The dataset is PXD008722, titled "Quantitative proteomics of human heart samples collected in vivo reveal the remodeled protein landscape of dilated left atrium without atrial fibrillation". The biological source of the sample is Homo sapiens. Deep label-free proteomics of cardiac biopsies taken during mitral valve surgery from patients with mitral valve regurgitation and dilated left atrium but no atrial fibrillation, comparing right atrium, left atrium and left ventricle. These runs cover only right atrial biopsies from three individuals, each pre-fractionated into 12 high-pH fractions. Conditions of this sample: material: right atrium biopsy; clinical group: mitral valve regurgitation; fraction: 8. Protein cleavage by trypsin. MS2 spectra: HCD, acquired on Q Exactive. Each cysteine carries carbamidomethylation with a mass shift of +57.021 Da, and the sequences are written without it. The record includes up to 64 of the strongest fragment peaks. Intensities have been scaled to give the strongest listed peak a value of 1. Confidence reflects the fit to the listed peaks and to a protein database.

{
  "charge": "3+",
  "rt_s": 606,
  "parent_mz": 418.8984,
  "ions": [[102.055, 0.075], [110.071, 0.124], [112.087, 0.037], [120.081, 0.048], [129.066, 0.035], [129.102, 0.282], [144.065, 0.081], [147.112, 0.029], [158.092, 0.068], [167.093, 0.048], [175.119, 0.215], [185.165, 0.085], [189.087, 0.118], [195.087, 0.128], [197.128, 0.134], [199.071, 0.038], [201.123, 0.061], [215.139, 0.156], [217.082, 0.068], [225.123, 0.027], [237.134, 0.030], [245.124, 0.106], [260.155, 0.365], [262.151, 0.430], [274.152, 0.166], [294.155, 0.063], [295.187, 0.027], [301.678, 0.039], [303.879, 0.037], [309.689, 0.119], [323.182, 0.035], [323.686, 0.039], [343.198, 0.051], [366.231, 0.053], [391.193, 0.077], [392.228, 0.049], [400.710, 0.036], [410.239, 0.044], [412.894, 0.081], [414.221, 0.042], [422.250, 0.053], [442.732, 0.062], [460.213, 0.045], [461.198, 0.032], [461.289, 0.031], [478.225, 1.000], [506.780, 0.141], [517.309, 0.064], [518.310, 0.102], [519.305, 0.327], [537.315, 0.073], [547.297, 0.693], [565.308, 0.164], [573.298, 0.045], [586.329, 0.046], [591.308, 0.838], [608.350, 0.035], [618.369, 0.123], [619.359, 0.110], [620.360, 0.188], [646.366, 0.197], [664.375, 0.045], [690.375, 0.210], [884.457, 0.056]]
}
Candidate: ELKGHVISESR - 0.99
Calculated mass: 1253.6728 Da
Error: +0.5 ppm
Intensity explained: 70%
Cleavages seen: 9 of 10
Order not shown by the fragments: E1-L2
Identified fragments:
y1 175.119
y2 262.151
y3 391.193
y4 478.225
y5 591.308
y6 690.375
y7^2+ 414.221
y8 884.457
y8^2+ 442.732
y9^2+ 506.780
b5 565.308
b6 664.375
y1-NH3 158.092
y2-NH3 245.124
y4-H2O 460.213
y4-NH3 461.198
y5-H2O 573.298
b2-H2O 225.123
b4-H2O 410.239
b5-H2O 547.297
b5-H2O^2+ 274.152
b6-H2O 646.366
b6-H2O^2+ 323.686
a1 102.055
a2 215.139
a5 537.315
prec-H2O^3+ 412.894
int. GH-CO 167.093
int. SE-CO 189.087
int. GH 195.087
int. SE-H2O 199.071
int. IS 201.123
int. SE 217.082
int. HV 237.134
int. GHV 294.155
int. KGH 323.182
int. KGHV 422.250
immonium H 110.071
immonium R-NH3 112.087